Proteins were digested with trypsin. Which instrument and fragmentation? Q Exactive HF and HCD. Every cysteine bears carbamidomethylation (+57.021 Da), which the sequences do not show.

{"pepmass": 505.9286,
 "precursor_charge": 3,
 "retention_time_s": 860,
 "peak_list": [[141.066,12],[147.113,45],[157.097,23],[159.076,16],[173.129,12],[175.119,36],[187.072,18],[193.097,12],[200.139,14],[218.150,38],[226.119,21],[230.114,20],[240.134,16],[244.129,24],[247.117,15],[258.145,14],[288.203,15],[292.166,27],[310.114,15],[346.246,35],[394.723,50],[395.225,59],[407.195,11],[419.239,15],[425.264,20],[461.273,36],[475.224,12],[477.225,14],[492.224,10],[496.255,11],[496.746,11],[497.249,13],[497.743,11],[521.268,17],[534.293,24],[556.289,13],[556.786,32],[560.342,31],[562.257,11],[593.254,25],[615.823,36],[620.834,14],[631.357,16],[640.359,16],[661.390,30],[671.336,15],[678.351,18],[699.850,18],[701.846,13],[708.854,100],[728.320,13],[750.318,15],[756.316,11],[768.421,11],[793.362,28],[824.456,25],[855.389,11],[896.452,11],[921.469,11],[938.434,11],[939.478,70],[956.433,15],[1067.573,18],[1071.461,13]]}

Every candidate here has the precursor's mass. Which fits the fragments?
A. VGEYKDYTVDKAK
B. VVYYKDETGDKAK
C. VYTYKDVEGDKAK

A: VGEYKDYTVDKAK.

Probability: 0.99
Peaks accounted for: 147.113 -> y1, 157.097 -> b2, 159.076 -> internal GE-CO, 187.072 -> internal GE, 200.139 -> y2-H2O, 218.150 -> y2, 244.129 -> internal KD, 258.145 -> a3, 292.166 -> internal YK, 346.246 -> y3, 407.195 -> internal YKD, 461.273 -> y4, 534.293 -> y9²⁺, 560.342 -> y5, 615.823 -> y10²⁺, 661.390 -> y6, 671.336 -> y11-H2O²⁺, 699.850 -> y12-H2O²⁺, 708.854 -> y12²⁺, 824.456 -> y7, 855.389 -> b7, 921.469 -> y8-H2O, 938.434 -> b8-H2O, 939.478 -> y8, 956.433 -> b8, 1067.573 -> y9